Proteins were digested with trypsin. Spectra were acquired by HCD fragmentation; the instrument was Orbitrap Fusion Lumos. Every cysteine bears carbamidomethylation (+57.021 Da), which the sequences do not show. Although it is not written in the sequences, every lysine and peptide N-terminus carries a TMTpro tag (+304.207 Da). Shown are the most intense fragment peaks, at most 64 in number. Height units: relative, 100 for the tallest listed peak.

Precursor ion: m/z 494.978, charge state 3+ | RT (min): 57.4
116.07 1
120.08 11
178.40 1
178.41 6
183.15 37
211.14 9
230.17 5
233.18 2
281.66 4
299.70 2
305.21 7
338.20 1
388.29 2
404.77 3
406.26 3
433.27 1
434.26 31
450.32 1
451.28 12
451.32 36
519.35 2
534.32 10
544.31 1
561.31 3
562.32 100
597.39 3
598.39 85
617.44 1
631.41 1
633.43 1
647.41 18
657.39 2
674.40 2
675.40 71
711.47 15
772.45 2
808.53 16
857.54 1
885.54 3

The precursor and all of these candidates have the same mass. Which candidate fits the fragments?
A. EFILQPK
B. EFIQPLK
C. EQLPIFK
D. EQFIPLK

Select C (EQLPIFK). Matched b and y ions by option: 2 for A, 2 for B, 11 for C and 3 for D.

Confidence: near certain, 99%
Labelled peaks:
451.32: y1+
598.39: y2+
299.70: y2++
711.47: y3+
808.53: y4+
404.77: y4++
434.26: b1+
562.32: b2+
675.40: b3+
772.45: b4+
885.54: b5+
544.31: b2-H2O+
657.39: b3-H2O+
406.26: a1+
534.32: a2+
647.41: a3+
857.54: a5+
183.15: internal LP-CO
211.14: internal LP
120.08: immonium F
305.21: cleaved tag